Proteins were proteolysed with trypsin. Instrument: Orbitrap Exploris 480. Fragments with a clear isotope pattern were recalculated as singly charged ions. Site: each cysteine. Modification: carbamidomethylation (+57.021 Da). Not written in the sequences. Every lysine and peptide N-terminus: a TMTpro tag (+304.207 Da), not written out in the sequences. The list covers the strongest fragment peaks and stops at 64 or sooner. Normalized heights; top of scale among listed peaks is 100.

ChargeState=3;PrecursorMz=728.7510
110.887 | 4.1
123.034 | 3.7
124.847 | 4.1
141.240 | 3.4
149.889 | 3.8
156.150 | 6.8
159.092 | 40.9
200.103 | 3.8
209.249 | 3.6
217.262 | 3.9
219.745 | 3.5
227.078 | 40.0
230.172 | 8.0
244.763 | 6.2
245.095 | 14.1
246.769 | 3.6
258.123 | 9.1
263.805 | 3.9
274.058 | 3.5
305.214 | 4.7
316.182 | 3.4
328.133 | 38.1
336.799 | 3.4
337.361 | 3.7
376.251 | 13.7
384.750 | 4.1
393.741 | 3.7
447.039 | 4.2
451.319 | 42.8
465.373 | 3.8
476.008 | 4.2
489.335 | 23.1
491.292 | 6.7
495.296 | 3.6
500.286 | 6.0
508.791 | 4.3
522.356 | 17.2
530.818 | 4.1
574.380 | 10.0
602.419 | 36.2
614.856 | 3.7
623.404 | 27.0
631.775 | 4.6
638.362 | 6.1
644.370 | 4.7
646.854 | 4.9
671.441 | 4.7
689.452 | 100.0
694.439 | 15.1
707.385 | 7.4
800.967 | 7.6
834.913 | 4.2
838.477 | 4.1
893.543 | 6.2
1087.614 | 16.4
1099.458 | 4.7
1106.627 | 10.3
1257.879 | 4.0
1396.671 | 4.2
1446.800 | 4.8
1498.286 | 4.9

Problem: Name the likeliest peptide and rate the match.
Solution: ALLSPM[Oxidation]TAWAQATAK
Chance of being right: 0.99
Other possibilities: -

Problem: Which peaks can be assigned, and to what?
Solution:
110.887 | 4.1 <?>
123.034 | 3.7 <?>
124.847 | 4.1 <?>
141.240 | 3.4 <?>
149.889 | 3.8 <?>
156.150 | 6.8 <?>
159.092 | 40.9 <immonium W>
200.103 | 3.8 <internal AQ>
209.249 | 3.6 <?>
217.262 | 3.9 <?>
219.745 | 3.5 <?>
227.078 | 40.0 <?>
230.172 | 8.0 <?>
244.763 | 6.2 <?>
245.095 | 14.1 <internal PM[Oxidation]>
246.769 | 3.6 <?>
258.123 | 9.1 <internal AW>
263.805 | 3.9 <?>
274.058 | 3.5 <?>
305.214 | 4.7 <whole tag>
316.182 | 3.4 <?>
328.133 | 38.1 <?>
336.799 | 3.4 <?>
337.361 | 3.7 <?>
376.251 | 13.7 <b1>
384.750 | 4.1 <?>
393.741 | 3.7 <?>
447.039 | 4.2 <?>
451.319 | 42.8 <y1>
465.373 | 3.8 <?>
476.008 | 4.2 <?>
489.335 | 23.1 <b2>
491.292 | 6.7 <?>
495.296 | 3.6 <?>
500.286 | 6.0 <?>
508.791 | 4.3 <?>
522.356 | 17.2 <y2>
530.818 | 4.1 <?>
574.380 | 10.0 <?>
602.419 | 36.2 <b3>
614.856 | 3.7 <?>
623.404 | 27.0 <y3>
631.775 | 4.6 <?>
638.362 | 6.1 <?>
644.370 | 4.7 <?>
646.854 | 4.9 <?>
671.441 | 4.7 <b4-H2O>
689.452 | 100.0 <b4>
694.439 | 15.1 <y4>
707.385 | 7.4 <?>
800.967 | 7.6 <?>
834.913 | 4.2 <?>
838.477 | 4.1 <?>
893.543 | 6.2 <y6>
1087.614 | 16.4 <b8-H2O>
1099.458 | 4.7 <?>
1106.627 | 10.3 <?>
1257.879 | 4.0 <?>
1396.671 | 4.2 <?>
1446.800 | 4.8 <?>
1498.286 | 4.9 <?>

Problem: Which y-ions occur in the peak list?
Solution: y1, y2, y3, y4 and y6.

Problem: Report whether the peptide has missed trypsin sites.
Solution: Missed sites: 0.

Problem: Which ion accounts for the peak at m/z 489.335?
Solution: m/z: 489.335 | Ion: b2 | Description: the first 2 residues (AL), charge 1+

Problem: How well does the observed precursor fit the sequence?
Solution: Error in ppm: +1.9 (calculated m/z 728.7496).